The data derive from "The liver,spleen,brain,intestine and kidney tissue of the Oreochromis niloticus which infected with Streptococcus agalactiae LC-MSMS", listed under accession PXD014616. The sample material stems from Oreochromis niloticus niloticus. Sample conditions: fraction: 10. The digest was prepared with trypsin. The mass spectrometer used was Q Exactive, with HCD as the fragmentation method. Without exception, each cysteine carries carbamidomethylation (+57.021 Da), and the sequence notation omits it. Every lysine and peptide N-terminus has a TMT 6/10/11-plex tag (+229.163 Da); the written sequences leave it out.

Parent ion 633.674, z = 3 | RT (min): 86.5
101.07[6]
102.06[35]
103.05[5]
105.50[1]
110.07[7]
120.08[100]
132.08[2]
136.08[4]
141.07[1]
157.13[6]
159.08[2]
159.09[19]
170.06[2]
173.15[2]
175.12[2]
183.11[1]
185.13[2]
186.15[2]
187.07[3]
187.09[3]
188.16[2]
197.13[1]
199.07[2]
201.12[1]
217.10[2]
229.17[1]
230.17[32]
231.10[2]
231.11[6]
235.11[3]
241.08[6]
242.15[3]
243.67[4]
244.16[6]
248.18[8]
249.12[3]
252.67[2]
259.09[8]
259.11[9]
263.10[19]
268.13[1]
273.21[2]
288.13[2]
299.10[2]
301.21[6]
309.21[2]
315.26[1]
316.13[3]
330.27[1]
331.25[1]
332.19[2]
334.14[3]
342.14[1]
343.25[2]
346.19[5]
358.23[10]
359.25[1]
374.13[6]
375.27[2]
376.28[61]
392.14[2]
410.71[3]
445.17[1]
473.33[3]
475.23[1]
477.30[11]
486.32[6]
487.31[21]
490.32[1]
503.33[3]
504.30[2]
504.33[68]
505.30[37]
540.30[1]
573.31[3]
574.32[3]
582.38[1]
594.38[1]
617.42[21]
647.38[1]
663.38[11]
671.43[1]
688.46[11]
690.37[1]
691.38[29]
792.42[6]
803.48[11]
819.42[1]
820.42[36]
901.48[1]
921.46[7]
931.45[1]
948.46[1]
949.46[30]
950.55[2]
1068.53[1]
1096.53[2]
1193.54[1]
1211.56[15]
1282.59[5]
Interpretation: AGFWEEFDALQK [99%]
Mods: only the fixed ones
Chemical formula: C84[13C]8H133N17[15N]2O24
Theoretical neutral mass: 1897.9980 Da
Backbone bonds with an ion: 11 of 11
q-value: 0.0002
Protein match: Tyrosine-protein phosphatase non-receptor type (PTPN6, A0A669EKV6)
Observed mass: 1898.000 Da
Ions assigned: {"immonium Q": 101.07, "immonium E": 102.06, "immonium F": 120.08, "int. AL-CO": 157.13, "int. DA-CO": 159.08, "immonium W": 159.09, "int. AL": 185.13, "int. DA": 187.07, "intact tag": 230.17, "int. EE-CO": 231.10, "int. FD-CO": 235.11, "int. EE-H2O": 241.08, "int. LQ": 242.15, "y2-NH3²⁺": 244.16, "y2²⁺": 252.67, "int. EE": 259.09, "int. FD": 263.10, "a1": 273.21, "int. WE-CO": 288.13, "b1": 301.21, "y3²⁺": 309.21, "int. WE": 316.13, "int. FDA": 334.14, "b2": 358.23, "y1-NH3": 359.25, "int. EFD-H2O": 374.13, "y1": 376.28, "int. EFD": 392.14, "int. WEE": 445.17, "a3": 477.30, "y2-H2O": 486.32, "y2-NH3": 487.31, "y2": 504.33, "b3": 505.30, "y7²⁺": 540.30, "y3": 617.42, "a4": 663.38, "y4-NH3": 671.43, "y4": 688.46, "b4": 691.38, "a5": 792.42, "y5": 803.48, "b5": 820.42, "a6": 921.46, "b6-H2O": 931.45, "b6": 949.46, "y6": 950.55, "a7": 1068.53, "b7": 1096.53, "b8-H2O": 1193.54, "b8": 1211.56, "b9": 1282.59}